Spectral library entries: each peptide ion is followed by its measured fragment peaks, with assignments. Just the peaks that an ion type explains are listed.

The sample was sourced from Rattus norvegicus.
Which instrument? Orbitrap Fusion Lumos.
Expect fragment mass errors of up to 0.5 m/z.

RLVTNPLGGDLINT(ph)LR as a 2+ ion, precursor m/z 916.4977
175.1 26 y1
271.2 8 y2-NH3
288.2 8 y2
451.2 7 y3-H2O
469.2 100 y3
583.2 26 y4
681.3 10 b6
682.3 12 b13++ or y12++
906.5 12 y7-H2O
907.5 26 precursor-H2O++
1150.6 54 y11-H3PO4
1151.6 19 y10
1248.7 21 y11
1249.6 22 b12
1250.6 8 b12 M+1
Probability correct: 0.99

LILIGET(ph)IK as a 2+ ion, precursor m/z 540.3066
147.0 9 y1
199.2 100 a2
227.2 71 b2
340.3 20 b3
427.3 12 y7++
570.1 5 y4
609.2 6 y5-H2O
627.2 51 y5
628.2 14 y5 M+1
740.4 62 y6
741.2 19 y6 M+1
853.4 90 y7
854.4 39 y7 M+1
905.5 6 a8
933.4 5 b8
966.4 23 y8
967.6 9 y8 M+1
Probability correct: 0.99

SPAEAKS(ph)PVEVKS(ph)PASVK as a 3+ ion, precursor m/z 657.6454
129.1 100 y1-H2O
147.1 27 y1
157.1 87 a2
185.1 55 b2
238.1 29 b3-H2O
246.1 16 y2
256.0 35 b3
333.2 24 y3
385.0 25 b4
425.4 19 b9-H3PO4++
438.2 16 b5-H2O
483.2 19 y5-H2O
501.2 76 y5
502.2 26 y5 M+1
584.3 18 b6
596.2 77 y16+++ or y17-H3PO4+++
611.3 18 y11++
625.2 20 precursor-H3PO4+++
653.3 16 b7-H3PO4
926.5 16 y9-H3PO4
Probability correct: 0.98